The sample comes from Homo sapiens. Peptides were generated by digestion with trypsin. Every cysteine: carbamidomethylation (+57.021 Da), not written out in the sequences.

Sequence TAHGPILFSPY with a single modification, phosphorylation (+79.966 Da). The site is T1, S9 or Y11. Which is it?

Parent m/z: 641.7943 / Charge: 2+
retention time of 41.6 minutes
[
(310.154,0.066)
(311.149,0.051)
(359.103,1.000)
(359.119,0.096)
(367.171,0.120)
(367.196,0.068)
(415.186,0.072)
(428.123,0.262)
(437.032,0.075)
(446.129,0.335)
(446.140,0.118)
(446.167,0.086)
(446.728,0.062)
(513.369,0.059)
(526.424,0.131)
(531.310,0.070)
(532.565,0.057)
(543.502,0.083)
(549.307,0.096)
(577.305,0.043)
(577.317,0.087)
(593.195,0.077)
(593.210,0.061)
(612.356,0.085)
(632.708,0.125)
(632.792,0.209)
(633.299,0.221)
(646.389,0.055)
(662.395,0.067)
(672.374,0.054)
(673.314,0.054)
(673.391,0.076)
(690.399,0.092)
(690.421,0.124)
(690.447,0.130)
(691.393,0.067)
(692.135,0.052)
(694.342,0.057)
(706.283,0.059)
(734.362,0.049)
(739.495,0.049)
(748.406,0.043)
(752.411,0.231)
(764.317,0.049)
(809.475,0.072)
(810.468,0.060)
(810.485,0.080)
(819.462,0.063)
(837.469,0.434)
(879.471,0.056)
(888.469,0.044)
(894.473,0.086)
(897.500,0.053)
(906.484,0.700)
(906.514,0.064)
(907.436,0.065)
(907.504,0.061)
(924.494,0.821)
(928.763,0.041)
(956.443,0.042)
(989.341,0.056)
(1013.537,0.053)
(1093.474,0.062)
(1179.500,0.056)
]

The site is Y11: TAHGPILFSPY(ph). y2 at 359.103 and b9 at 924.494 will fit Y11 but will not fit S9. What is seen for y2 at 359.103, b8 at 837.469 and b9 at 924.494 fits Y11 and does not fit T1.

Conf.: high
Fragment ions: 359.103 y2, 924.494 b9, 906.484 b9-H2O, 837.469 b8, 446.129 y3, 428.123 y3-H2O, 633.299 precursor-H2O++ isotope, 632.792 precursor-H2O++, 367.171 b4, 690.399 b7, 593.195 y4, 662.395 a7, 310.154 b3, 819.462 b8-H2O, 706.283 y5, 672.374 b7-H2O, 577.305 b6